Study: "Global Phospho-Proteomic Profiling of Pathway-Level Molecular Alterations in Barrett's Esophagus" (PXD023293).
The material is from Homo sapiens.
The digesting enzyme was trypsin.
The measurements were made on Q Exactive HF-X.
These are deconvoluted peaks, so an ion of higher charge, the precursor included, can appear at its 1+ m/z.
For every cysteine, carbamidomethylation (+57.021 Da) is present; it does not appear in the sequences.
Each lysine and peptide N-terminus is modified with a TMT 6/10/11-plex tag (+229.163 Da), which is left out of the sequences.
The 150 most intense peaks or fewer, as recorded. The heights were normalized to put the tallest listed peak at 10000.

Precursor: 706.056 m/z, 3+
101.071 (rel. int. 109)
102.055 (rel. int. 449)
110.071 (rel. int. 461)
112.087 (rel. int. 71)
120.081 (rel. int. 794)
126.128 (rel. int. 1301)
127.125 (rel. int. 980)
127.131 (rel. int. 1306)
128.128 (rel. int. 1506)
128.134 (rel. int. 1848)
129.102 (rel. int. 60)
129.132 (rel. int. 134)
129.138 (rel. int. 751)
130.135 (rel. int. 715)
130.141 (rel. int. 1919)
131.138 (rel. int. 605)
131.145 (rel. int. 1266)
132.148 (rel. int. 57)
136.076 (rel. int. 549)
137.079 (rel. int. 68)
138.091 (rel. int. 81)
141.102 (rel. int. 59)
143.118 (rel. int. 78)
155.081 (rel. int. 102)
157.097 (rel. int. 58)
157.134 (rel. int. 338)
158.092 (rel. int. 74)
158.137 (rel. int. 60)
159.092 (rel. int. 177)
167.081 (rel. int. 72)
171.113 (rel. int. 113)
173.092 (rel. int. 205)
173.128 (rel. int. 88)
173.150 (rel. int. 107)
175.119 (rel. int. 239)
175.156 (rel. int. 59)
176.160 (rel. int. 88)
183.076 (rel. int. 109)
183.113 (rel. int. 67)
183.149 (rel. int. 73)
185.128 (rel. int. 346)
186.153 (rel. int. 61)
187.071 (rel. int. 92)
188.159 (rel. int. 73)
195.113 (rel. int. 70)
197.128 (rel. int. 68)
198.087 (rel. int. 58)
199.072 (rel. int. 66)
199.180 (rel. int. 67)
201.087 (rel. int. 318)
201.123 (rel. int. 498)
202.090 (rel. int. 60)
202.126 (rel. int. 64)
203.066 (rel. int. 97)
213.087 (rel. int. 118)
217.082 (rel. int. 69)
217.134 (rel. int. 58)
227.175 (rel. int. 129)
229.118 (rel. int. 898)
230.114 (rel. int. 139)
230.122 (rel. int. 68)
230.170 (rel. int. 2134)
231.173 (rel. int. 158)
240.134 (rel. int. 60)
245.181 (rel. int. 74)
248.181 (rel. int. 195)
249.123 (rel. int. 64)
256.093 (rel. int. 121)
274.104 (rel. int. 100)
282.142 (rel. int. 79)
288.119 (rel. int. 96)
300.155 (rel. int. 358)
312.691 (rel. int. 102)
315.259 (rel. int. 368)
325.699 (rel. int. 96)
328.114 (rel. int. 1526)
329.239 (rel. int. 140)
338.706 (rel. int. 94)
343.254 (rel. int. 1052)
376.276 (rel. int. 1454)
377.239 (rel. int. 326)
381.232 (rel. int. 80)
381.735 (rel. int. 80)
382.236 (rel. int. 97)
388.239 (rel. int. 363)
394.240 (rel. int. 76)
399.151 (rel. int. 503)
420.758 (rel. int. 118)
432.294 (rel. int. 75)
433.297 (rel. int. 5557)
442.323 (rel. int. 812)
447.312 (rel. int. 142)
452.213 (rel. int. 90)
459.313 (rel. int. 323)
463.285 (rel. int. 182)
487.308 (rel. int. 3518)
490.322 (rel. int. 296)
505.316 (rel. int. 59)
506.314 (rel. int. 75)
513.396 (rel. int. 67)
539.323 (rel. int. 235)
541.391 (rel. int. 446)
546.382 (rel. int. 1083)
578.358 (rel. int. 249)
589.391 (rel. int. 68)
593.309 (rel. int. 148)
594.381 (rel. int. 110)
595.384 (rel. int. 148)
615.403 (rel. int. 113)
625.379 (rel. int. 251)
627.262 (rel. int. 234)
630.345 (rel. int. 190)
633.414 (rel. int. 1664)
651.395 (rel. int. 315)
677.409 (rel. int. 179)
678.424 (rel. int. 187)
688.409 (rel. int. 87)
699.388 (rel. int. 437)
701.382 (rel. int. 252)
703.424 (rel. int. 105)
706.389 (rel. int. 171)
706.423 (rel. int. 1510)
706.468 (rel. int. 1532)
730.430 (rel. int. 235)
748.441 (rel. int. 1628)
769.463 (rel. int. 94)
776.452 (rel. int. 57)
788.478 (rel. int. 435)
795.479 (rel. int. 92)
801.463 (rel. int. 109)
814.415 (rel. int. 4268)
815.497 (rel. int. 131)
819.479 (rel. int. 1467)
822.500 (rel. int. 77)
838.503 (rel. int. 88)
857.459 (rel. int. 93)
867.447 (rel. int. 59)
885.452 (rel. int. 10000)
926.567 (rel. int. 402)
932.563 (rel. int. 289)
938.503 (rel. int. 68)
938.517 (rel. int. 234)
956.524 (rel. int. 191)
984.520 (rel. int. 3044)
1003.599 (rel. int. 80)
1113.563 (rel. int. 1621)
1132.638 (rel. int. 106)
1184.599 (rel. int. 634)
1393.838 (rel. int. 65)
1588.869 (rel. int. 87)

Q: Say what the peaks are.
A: 376.276 y_1 | 433.297 y_2 | 546.382 y_3 | 633.414 y_4 | 748.441 y_5 | 819.479 y_6 | 932.563 y_7 | 1003.599 y_8 | 1132.638 y_9 | 388.239 b_2 | 487.308 b_3 | 699.388 b_5 | 814.415 b_6 | 885.452 b_7 | 984.520 b_8 | 1113.563 b_9 | 1184.599 b_10 | 615.403 y_4-H2O | 730.430 y_5-H2O | 801.463 y_6-H2O | 867.447 b_7-H2O | 459.313 a_3 | 857.459 a_7 | 956.524 a_8 | 143.118 internal-AV-CO | 157.134 internal-AL-CO | 171.113 internal-AV | 173.092 internal-EA-CO | 173.128 internal-TV-CO | 183.076 internal-EA-H2O | 183.113 internal-TV-H2O | 185.128 internal-AL | 187.071 internal-DA | 197.128 internal-VP | 201.087 internal-EA | 201.123 internal-TV | 203.066 internal-DS | 213.087 internal-PD | 229.118 internal-VE | 256.093 internal-ADS-H2O | 274.104 internal-ADS | 300.155 internal-AVE | 328.114 internal-PDD | 399.151 internal-PDDA | 627.262 internal-PDDAVE | 102.055 immonium E | 230.170 tag ion | 126.128 reporter ion | 127.125 reporter ion | 127.131 reporter ion | 128.128 reporter ion | 128.134 reporter ion | 129.132 reporter ion | 129.138 reporter ion | 130.135 reporter ion | 130.141 reporter ion | 131.138 reporter ion | 131.145 reporter ion | 132.148 reporter ion isotope | 158.137 internal-AL-CO isotope | 202.090 internal-EA isotope | 202.126 internal-TV isotope | 230.122 internal-VE isotope | 231.173 tag ion isotope

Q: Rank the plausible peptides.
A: GTVPDDAVEALADSLGK
Certainty: 99%